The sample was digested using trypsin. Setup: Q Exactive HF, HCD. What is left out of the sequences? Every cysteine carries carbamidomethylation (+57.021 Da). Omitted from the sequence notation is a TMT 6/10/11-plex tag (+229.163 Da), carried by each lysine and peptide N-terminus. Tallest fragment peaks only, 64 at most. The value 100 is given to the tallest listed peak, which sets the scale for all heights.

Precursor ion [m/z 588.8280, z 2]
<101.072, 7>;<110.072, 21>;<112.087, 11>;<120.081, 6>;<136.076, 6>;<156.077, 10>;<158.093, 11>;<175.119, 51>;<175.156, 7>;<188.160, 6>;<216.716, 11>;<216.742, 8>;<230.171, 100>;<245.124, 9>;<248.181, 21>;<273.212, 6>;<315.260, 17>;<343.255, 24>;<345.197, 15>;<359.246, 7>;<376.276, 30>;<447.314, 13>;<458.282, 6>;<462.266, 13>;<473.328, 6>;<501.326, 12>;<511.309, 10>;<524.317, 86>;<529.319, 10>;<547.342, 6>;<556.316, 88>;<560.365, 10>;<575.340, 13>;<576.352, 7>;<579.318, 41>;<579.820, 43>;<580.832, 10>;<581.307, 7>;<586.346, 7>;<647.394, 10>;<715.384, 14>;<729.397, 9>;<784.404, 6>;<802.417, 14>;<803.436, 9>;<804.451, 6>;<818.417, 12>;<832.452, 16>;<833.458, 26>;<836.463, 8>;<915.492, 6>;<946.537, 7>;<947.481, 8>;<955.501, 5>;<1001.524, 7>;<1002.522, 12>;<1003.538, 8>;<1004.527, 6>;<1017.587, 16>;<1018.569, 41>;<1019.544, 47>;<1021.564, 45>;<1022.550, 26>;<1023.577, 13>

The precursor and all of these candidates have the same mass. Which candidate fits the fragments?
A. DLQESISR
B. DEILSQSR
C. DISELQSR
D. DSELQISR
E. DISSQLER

The answer is A. Match counts for b and y ions: 10 for A, 5 for B, 6 for C, 6 for D and 5 for E.

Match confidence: secure
Fragment matches:
* 175.119 = y1
* 462.266 = y4
* 832.452 = y7
* 345.197 = b1
* 458.282 = b2
* 586.346 = b3
* 715.384 = b4
* 802.417 = b5
* 915.492 = b6
* 1002.522 = b7
* 158.093 = y1-NH3
* 245.124 = y2-NH3
* 784.404 = b5-H2O
* 579.820 = precursor-H2O^2
* 101.072 = imm Q
* 112.087 = imm R-NH3
* 230.171 = tag ion